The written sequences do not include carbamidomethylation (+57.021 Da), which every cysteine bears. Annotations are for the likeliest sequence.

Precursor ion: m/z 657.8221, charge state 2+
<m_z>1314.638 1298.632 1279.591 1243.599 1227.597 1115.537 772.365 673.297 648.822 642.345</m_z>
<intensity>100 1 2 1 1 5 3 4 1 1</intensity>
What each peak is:
673.30  y5
772.37  y6
1115.54  y8
1243.60  y9
642.35  b5
648.82  prec-H2O²⁺
1314.64  prec
Candidate peptides:
#1 AQEK(hib)VHEMEK, 35%
#2 something unlisted, 65%
Observed mass: 1313.630 Da

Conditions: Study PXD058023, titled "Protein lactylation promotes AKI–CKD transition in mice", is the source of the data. Material from Mus musculus was analysed. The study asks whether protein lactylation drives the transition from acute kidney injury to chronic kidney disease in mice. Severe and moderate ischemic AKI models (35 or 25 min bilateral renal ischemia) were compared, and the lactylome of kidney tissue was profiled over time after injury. The peptides result from digestion with trypsin. Note that the instrument was timsTOF Pro. The peak lists were processed by MaxQuant, which moves fragments of known charge to their 1+ m/z.